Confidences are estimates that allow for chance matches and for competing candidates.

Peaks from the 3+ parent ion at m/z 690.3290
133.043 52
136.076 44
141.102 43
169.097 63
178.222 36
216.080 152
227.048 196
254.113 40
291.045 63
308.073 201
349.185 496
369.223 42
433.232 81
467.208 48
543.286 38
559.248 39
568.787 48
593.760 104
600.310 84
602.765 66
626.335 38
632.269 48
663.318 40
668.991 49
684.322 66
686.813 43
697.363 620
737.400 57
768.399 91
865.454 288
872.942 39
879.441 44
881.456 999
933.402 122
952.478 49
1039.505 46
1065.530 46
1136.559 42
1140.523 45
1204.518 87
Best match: C[Carbamidomethyl]M[Oxidation]PARPGFPSSPAPGSSPPR (99%)
Modified residues: carbamidomethylation on C1 and oxidation on M2
Molecular formula: C88H137N27O27S2
Calculated monoisotopic mass: 2067.9619 Da
Error: +1.6 ppm
Explained intensity: 85%
Bonds covered: 11 of 19
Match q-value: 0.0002
Precursor neutral mass: 2067.965 Da
Peak labels:
369.22: y3
543.29: y5
600.31: y6
697.36: y7
349.19: y7^2
768.40: y8
865.45: y9
433.23: y9^2
952.48: y10
1039.51: y11
1136.56: y12
568.79: y12^2
881.46: y18^2
308.07: b2
632.27: b5
933.40: b8
467.21: b8^2
559.25: b10^2
1204.52: b11
602.77: b11^2
686.81: b13^2
872.94: y18-NH3^2
1140.52: b11-CH4SO
593.76: b11-H2O^2
133.04: a1
668.99: p-CH4SO^3
684.32: p-H2O^3
141.10: int(PA-CO)
169.10: int(PA)
626.34: int(PARPGF)

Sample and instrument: The sample: run type: standard; material: synthetic tryptic peptide pool. The measurements used Orbitrap Fusion ETD as the mass spectrometer and HCD for fragmentation. The peptides are synthetic standards.